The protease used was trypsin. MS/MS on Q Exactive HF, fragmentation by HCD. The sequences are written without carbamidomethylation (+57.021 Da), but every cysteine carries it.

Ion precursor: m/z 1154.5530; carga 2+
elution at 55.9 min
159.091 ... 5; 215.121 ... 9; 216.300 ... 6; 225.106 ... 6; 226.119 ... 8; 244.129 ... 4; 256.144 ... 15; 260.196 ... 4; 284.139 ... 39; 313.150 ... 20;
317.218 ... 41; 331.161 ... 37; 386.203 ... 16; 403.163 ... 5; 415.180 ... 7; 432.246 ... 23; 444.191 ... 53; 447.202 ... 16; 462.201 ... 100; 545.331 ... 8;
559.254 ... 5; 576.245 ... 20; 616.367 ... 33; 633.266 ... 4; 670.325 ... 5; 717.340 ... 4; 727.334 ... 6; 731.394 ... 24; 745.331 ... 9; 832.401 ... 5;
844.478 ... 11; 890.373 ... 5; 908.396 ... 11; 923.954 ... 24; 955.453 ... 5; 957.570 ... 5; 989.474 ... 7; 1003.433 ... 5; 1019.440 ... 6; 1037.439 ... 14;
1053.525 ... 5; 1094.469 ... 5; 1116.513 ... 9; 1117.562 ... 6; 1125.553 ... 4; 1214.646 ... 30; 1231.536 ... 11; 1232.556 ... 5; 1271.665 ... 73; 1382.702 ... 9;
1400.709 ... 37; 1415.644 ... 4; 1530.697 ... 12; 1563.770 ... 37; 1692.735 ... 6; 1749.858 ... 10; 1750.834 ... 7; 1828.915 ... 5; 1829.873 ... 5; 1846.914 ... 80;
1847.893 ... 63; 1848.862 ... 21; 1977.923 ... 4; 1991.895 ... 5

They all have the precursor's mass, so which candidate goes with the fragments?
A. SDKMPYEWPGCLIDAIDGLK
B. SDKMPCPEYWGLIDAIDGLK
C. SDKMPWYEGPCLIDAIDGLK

Pick C, SDKMPWYEGPCLIDAIDGLK.

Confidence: very strong
Peak labels: 260.196: y2, 317.218: y3, 432.246: y4, 545.331: y5, 616.367: y6, 731.394: y7, 844.478: y8, 957.570: y9, 1214.646: y11, 1271.665: y12, 1400.709: y13, 1563.770: y14, 1749.858: y15, 1846.914: y16, 923.954: y16++, 989.474: y17++, 1053.525: y18++, 331.161: b3, 462.201: b4, 559.254: b5, 745.331: b6, 908.396: b7, 1037.439: b8, 1094.469: b9, 1692.735: b14, 1991.895: b17, 1382.702: y13-H2O, 1829.873: y16-NH3, 313.150: b3-H2O, 444.191: b4-H2O, 717.340: a6, 244.129: int. DK, 256.144: int. PW-CO, 284.139: int. PW, 415.180: int. MPW, 447.202: int. PWY, 576.245: int. PWYE, 633.266: int. PWYEG, 670.325: int. PCLIDA, 159.091: Imm-W